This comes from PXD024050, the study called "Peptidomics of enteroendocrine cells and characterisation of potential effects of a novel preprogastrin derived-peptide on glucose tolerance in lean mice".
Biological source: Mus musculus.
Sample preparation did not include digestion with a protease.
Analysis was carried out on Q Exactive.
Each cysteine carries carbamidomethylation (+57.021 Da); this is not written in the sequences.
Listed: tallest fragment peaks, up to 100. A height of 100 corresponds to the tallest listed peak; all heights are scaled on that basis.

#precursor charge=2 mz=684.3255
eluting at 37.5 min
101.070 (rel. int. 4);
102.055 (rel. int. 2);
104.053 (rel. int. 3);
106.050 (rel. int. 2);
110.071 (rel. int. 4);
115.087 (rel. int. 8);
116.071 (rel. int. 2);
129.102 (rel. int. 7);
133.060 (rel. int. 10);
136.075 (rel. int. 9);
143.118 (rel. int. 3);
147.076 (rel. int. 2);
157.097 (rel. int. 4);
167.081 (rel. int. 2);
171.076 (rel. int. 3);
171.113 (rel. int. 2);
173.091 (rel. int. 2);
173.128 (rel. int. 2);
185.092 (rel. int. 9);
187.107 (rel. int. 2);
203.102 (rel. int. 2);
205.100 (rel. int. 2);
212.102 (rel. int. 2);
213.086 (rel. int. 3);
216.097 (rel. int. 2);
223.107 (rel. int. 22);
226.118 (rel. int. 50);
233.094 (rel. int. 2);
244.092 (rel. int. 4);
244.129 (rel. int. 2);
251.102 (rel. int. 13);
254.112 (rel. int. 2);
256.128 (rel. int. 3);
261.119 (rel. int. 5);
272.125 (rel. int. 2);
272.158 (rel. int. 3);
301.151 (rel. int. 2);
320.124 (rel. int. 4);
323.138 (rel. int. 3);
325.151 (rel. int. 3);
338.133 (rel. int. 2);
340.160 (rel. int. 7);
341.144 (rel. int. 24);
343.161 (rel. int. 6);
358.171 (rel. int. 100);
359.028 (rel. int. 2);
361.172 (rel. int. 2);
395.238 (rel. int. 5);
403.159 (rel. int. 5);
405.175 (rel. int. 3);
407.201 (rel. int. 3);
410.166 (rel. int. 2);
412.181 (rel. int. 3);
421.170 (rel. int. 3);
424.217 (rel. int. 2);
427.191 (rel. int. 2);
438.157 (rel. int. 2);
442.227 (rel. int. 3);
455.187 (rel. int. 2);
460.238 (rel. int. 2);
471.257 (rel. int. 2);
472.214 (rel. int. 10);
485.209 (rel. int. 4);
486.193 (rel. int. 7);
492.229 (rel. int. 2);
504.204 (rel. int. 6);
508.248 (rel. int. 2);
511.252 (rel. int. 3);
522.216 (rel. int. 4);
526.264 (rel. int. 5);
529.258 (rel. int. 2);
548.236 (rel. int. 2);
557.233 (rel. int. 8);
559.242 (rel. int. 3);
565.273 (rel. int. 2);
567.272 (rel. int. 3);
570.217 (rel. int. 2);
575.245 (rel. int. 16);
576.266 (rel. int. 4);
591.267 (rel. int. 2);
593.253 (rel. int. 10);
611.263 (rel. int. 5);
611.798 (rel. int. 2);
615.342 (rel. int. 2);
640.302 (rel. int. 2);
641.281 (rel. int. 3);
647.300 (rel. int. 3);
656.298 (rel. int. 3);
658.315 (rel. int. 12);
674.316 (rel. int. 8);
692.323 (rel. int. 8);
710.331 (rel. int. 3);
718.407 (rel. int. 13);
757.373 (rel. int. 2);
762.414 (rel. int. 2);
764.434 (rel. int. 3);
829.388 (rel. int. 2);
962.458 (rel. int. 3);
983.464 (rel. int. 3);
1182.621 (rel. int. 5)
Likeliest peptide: SYSTTAVVSNPQN
Confidence: confident, 99%
Competing matches: none close
Monoisotopic mass: 1366.6365 Da; Precursor mass error: -0.0 ppm; Matched intensity: 61%; From protein: Transthyretin (Ttr, P07309); Species: Mus musculus; Residues the ladder does not order: S1-Y2, T4-A6
Fragment matches:
- immonium Q, 101.070
- y1, 133.060
- immonium Y, 136.075
- int. AV-CO, 143.118
- int. AV, 171.113
- int. TA, 173.091
- int. TT-H2O, 185.092
- int. VS, 187.107
- int. TT, 203.102
- int. NP, 212.102
- a2, 223.107
- int. PQ, 226.118
- b2-H2O, 233.094
- y2-NH3, 244.092
- b2, 251.102
- y2, 261.119
- int. TAV, 272.158
- int. VSN, 301.151
- b3-H2O, 320.124
- b3, 338.133
- y3-H2O, 340.160
- y3-NH3, 341.144
- y3, 358.171
- int. STTA, 361.172
- b4-H2O, 421.170
- int. SNPQ, 427.191
- y4-NH3, 455.187
- y4, 472.214
- b5-H2O, 522.216
- y5, 559.242
- b6-H2O, 593.253
- b6, 611.263
- y6-H2O, 640.302
- y6-NH3, 641.281
- y6, 658.315
- b7-H2O, 692.323
- b7, 710.331